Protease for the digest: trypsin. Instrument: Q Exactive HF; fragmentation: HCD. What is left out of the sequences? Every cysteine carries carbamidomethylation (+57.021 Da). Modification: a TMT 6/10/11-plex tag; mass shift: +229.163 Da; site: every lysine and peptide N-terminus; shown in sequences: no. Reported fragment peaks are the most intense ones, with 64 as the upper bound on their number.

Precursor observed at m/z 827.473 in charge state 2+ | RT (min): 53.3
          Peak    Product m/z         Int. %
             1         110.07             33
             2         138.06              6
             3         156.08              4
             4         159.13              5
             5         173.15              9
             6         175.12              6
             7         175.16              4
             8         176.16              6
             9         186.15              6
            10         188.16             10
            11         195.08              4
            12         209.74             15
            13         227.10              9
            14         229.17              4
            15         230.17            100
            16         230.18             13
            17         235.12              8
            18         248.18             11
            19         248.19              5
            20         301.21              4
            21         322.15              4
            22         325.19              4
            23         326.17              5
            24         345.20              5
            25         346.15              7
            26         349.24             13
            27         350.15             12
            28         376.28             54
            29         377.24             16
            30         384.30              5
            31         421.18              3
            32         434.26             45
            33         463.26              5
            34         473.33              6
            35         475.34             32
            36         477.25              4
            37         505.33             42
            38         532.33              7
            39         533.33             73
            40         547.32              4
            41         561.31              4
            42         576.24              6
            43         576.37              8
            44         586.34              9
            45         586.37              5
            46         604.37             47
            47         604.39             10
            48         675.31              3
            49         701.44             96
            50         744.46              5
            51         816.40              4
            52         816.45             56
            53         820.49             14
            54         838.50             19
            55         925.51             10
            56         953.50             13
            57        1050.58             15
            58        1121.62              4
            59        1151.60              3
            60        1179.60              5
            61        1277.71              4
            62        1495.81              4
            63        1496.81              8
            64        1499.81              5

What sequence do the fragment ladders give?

Precursor (2+) at m/z 827.473: neutral mass 1652.931 Da.

y series | from C-terminus | start H2O + H+ (19.018):
y1 376.28: +357.26 = K(+229.16)
y2 475.34: +99.06 = V
y3 604.39: +129.05 = E
y4 701.44: +97.05 = P
y5 838.50: +137.06 = H
y 1121.62: +283.12 = maybe P + W; order not shown
y 1277.71: +156.09 = maybe R, or G + V; order not shown
From the last y ion up to MH+: 376.23 = F with the terminal +229.16

From the N-terminus, the b series, with one proton (1.007) as its origin:
b1 377.24: +376.23 = F with the terminal +229.16
b2 434.26: +57.02 = G
b3 533.33: +99.07 = V
b4 604.37: +71.04 = A
b6 816.45: +212.08 = maybe D + P; order not shown
b7 953.50: +137.05 = H
b9 1179.60: +226.10 = maybe E + P; order not shown
Remainder from the last b ion to MH+ minus water: 456.33 = maybe K(+229.16) + V; order not shown

These steps get as far as FGVA{212.08}HPEVK, leaving the gaps open.

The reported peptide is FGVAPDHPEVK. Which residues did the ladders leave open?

- PD: calculated 212.080, observed 212.08
Whole peptide: calculated 1652.929 Da, measured 1652.931.

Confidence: high, 99%
Fragment ions: {"110.07": "H immonium", "227.10": "PE internal", "230.17": "intact tag", "235.12": "HP internal", "325.19": "GVAP internal", "326.17": "PEV internal", "349.24": "a1", "350.15": "PDH internal", "376.28": "y1", "377.24": "b1", "421.18": "APDH internal", "434.26": "b2", "475.34": "y2", "477.25": "b7++", "505.33": "a3", "533.33": "b3", "561.31": "y8++", "576.24": "PDHPE internal", "576.37": "a4", "586.37": "y3-H2O", "604.37": "b4", "604.39": "y3", "675.31": "PDHPEV internal", "701.44": "y4", "816.45": "b6", "820.49": "y5-H2O", "838.50": "y5", "925.51": "a7", "953.50": "b7", "1121.62": "y8", "1151.60": "a9", "1179.60": "b9", "1277.71": "y10"}